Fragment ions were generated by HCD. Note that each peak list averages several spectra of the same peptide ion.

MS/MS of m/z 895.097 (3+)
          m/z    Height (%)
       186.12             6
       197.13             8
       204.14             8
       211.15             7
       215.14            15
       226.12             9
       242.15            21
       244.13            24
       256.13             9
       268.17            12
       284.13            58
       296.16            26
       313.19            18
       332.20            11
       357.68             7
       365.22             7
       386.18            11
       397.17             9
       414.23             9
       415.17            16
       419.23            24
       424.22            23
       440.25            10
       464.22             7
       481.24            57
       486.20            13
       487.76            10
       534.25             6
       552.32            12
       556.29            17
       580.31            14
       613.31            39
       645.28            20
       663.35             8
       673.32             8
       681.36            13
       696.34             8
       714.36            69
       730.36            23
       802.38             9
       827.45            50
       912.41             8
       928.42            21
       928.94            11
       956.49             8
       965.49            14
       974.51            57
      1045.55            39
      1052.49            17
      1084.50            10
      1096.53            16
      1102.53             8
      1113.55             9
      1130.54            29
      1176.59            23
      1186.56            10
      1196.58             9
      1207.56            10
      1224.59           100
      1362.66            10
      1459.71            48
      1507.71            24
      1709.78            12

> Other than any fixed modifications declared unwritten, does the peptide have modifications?
Yes, the peptide has cyclisation to pyroglutamate on Q1.

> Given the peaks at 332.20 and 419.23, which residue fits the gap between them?
It works out to 87.03, which fits serine (S) (residue mass 87.03).

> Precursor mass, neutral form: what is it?
With 1.00728 as the proton mass, (m/z − 1.00728) × 3 = 2682.269 Da.

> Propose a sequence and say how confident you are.
* Q(-17.03)ALQGVTFHMQPGEMAFLTGHSGAGK - 99%

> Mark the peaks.
y2-H2O (186.12) | LT-H2O internal (197.13) | y2 (204.14) | LT internal (215.14) | QP internal (226.12) | LQ internal (242.15) | a3 (268.17) | PGE internal (284.13) | b3 (296.16) | ALQ internal (313.19) | y4 (332.20) | y8++ (357.68) | TFH internal (386.18) | HMQ internal (397.17) | y9++ (414.23) | PGEM internal (415.17) | y5 (419.23) | b4 (424.22) | b5-NH3 (464.22) | b5 (481.24) | PGEMA internal (486.20) | y10++ (487.76) | a6 (552.32) | y6 (556.29) | b6 (580.31) | y7 (613.31) | b7-H2O (663.35) | y14-NH3++ (673.32) | b7 (681.36) | y8-H2O (696.34) | y8 (714.36) | y15++ (730.36) | y9 (827.45) | b17++ (928.94) | y10-H2O (956.49) | b9 (965.49) | y10 (974.51) | y11 (1045.55) | y20++ (1052.49) | b10 (1096.53) | y22++ (1130.54) | y12 (1176.59) | a11 (1196.58) | b11-NH3 (1207.56) | b11 (1224.59) | y14 (1362.66) | y15 (1459.71) | b14 (1507.71) | b16 (1709.78)